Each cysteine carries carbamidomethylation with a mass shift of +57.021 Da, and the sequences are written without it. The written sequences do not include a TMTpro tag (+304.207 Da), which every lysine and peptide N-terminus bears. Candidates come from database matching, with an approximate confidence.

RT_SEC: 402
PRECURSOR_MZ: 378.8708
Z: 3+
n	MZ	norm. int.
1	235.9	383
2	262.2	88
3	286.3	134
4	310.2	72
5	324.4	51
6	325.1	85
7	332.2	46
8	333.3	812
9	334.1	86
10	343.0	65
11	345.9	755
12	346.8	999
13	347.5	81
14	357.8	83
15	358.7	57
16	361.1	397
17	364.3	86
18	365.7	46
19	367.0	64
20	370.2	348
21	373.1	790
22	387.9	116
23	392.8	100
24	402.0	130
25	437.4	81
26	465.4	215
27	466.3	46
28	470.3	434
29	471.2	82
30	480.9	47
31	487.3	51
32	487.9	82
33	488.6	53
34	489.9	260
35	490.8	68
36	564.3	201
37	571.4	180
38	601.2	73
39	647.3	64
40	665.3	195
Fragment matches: {"262.2": "y(2) +SR", "333.3": "y(3) +A", "470.3": "y(4) +H", "235.9": "y(4) 2+", "571.4": "y(5) +T", "286.3": "y(5) 2+", "465.4": "b(1) +C", "564.3": "b(2) +V", "665.3": "b(3) +T", "402.0": "b(4) 2+ +H", "437.4": "b(5) 2+ +A", "480.9": "b(6) 2+ +S", "392.8": "b(4)-H2O 2+", "373.1": "p-H2O 3+", "466.3": "b(1) iso1", "471.2": "y(4) iso1"}
Candidate: CVTHASR
Assignment confidence: 0.99
Modifications: only the fixed ones | Monoisotopic mass: 1133.5936 Da | Mass error: -2.7 ppm | Precursor neutral mass: 1133.591 Da | Residues the ladder does not order: none

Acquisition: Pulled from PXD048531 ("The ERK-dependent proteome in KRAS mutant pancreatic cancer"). Source organism: Homo sapiens. The sample: material: cultured cells; health: pancreatic ductal adenocarcinoma (KRAS mutant); extract: total peptides (global proteome); multiplexed conditions: SCH772984 1 uM vs vehicle (DMSO), 1 h and 24 h; fraction: 15. Cleavage enzyme: trypsin. Instrument: Orbitrap Fusion Lumos, CID. Expect fragment mass errors of up to 0.5 m/z.